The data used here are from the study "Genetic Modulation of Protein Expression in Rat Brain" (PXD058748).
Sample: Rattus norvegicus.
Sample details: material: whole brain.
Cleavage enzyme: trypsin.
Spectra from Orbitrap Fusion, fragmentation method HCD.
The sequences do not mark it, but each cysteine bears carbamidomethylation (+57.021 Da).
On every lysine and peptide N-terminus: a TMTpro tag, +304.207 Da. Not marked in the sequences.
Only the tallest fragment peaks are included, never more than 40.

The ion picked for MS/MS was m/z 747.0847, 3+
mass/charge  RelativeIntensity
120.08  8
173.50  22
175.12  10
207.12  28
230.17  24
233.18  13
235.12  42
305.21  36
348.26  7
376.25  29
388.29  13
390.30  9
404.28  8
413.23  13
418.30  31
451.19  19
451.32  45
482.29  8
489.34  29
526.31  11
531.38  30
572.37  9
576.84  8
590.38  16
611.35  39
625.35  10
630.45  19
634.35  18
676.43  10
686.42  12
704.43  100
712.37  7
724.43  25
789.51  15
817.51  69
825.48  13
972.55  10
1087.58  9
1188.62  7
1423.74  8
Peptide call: ALTNLPHTDFTLCK
ID confidence: confident
Modified residues: only the fixed ones | Elemental formula: C88[13C]14H165N21[15N]4O28S | Monoisotopic mass: 2238.2328 Da | Backbone bonds with an ion: 12 of 13 | Residues the ladder does not order: P6-H7
Identified fragments:
704.43: b4
817.51: b5
451.32: y1
235.12: int(PH)
611.35: y2
305.21: intact tag
489.34: b2
376.25: b1
207.12: int(PH-CO)
724.43: y3
451.19: int(PHTD)
634.35: b9++
590.38: b3
789.51: a5
825.48: y4
686.42: b4-H2O
526.31: b7++
676.43: a4
972.55: y5
625.35: b9-H2O++
1087.58: y6
572.37: b3-H2O
576.84: b8++
120.08: imm F
1188.62: y7
348.26: a1